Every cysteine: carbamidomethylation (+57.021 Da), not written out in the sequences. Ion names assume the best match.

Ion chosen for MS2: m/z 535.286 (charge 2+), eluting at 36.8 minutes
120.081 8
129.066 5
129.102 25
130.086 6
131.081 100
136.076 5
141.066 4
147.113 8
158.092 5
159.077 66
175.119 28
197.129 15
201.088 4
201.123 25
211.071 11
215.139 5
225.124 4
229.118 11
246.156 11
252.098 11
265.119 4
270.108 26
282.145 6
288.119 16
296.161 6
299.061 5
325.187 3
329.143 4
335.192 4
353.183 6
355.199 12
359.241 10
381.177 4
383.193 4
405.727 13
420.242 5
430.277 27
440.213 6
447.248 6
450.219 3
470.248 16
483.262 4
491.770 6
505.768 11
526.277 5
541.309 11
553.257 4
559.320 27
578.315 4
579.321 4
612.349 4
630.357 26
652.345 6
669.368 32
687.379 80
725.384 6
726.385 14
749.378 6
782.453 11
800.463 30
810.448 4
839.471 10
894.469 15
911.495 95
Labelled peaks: 175.119: y1 | 246.156: y2 | 359.241: y3 | 430.277: y4 | 559.320: y5 | 630.357: y6 | 687.379: y7 | 800.463: y8 | 911.495: y9 | 491.770: y10^2 | 159.077: b2 | 270.108: b3 | 383.193: b4 | 440.213: b5 | 158.092: y1-NH3 | 541.309: y5-H2O | 612.349: y6-H2O | 669.368: y7-H2O | 782.453: y8-H2O | 894.469: y9-NH3 | 447.248: y9-H2O^2 | 141.066: b2-H2O | 252.098: b3-H2O | 131.081: a2 | 355.199: a4 | 526.277: precursor-H2O^2 | 129.066: int GA | 197.129: int E(-18.01)I-CO | 201.088: int AE | 225.124: int E(-18.01)I | 282.145: int E(-18.01)IG | 296.161: int AE(-18.01)I | 353.183: int AE(-18.01)IG
Peptide: SAE(-18.01)IGAEALAR
Certainty: probable, 90%
Theoretical neutral mass: 1068.5564 Da | Backbone bonds with an ion: 10 of 10 | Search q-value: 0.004 | Species: Dicentrarchus labrax | Measured neutral mass: 1068.557 Da | Order not shown by the fragments: none

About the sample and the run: The biological material was derived from Dicentrarchus labrax. Recorded for this sample: material: blood serum. Peptides were produced with trypsin as the protease. Instrument = Orbitrap Exploris 480.